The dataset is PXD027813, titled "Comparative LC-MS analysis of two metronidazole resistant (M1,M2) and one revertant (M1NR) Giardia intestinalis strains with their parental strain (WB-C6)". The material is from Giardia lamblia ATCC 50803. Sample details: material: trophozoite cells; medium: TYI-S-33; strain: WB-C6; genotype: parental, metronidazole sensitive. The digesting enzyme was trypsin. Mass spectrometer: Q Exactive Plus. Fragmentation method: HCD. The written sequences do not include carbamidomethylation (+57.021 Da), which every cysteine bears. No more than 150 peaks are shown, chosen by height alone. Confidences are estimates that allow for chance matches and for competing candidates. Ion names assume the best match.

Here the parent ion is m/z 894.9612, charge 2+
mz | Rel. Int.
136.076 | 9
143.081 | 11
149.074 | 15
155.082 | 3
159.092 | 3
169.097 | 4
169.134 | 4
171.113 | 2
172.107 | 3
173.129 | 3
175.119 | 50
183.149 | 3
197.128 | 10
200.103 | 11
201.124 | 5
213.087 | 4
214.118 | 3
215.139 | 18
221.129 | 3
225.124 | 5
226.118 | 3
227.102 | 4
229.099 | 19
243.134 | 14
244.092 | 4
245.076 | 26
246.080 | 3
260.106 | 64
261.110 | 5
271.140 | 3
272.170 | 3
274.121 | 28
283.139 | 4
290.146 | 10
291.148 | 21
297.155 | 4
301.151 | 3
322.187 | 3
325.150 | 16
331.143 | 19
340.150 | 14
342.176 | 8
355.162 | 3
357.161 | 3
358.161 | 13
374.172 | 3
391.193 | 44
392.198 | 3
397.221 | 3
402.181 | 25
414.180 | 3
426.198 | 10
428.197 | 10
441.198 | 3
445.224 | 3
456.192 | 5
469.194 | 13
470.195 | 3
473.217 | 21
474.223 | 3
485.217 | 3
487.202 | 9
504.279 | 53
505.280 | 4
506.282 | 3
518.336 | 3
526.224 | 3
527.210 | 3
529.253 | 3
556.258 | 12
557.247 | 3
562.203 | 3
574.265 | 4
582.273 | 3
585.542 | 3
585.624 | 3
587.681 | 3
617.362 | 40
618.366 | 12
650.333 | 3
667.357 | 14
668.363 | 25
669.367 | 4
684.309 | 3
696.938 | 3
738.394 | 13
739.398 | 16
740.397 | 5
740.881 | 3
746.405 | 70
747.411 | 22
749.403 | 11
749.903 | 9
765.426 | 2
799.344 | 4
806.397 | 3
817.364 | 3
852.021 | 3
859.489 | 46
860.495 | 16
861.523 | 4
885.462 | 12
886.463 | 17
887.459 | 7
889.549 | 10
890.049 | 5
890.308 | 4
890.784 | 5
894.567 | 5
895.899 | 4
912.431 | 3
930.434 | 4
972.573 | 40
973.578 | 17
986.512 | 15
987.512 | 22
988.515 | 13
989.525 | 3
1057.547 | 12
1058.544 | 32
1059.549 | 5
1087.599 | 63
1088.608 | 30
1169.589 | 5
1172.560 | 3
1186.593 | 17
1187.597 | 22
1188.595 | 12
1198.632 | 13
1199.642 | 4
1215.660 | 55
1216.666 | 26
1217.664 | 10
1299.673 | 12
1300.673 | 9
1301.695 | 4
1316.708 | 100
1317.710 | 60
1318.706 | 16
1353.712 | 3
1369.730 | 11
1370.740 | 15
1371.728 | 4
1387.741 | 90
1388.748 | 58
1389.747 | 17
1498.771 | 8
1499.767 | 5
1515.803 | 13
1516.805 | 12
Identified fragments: b2 (143.08), QA-CO internal (172.11), y1 (175.12), IT-H2O internal (197.13), QA internal (200.10), IT internal (215.14), IE-H2O internal (225.12), IE internal (243.13), QD internal (244.09), MQ internal (260.11), MQ internal 13C (261.11), b3 (274.12), QAT-H2O internal (283.14), y2 (290.15), QAT internal (301.15), AMQ internal (331.14), y3 (391.19), y3 13C (392.20), b4 (402.18), a5 (445.22), b5-NH3 (456.19), b5 (473.22), b5 13C (474.22), y4 (504.28), y4 13C (505.28), y4 13C2 (506.28), b6-H2O (556.26), b6 (574.27), y5 (617.36), y5 13C (618.37), b7-H2O (684.31), y6 (746.41), y6 13C (747.41), y13-H2O^2 (749.40), y13-H2O^2 13C (749.90), b8-H2O (799.34), y7 (859.49), y7 13C (860.50), b9-H2O (912.43), b9 (930.43), y8 (972.57), y8 13C (973.58), y9 (1087.60), y9 13C (1088.61), b11 (1172.56), y10-NH3 (1198.63), y10-NH3 13C (1199.64), y10 (1215.66), y10 13C (1216.67), y10 13C2 (1217.66), y11-NH3 (1299.67), y11-NH3 13C (1300.67), y11 (1316.71), y11 13C (1317.71), y11 13C2 (1318.71), y12-H2O (1369.73), y12-H2O 13C (1370.74), y12 (1387.74), y12 13C (1388.75), y12 13C2 (1389.75), y13-NH3 (1498.77), y13-NH3 13C (1499.77), y13 (1515.80), y13 13C (1516.81)
Matches: {"AAMQATQDLIEIITDR": "99%"}
Modified residues: none
Precursor error: -0.5 ppm
Explained intensity: 68%
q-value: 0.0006
Protein match: Ribosomal protein S14 (GL50803_007878, E2RU83)
Residues: 67-82
Species: Giardia intestinalis
Termini: one end was not made by the enzyme
Residues whose order the peaks leave open: none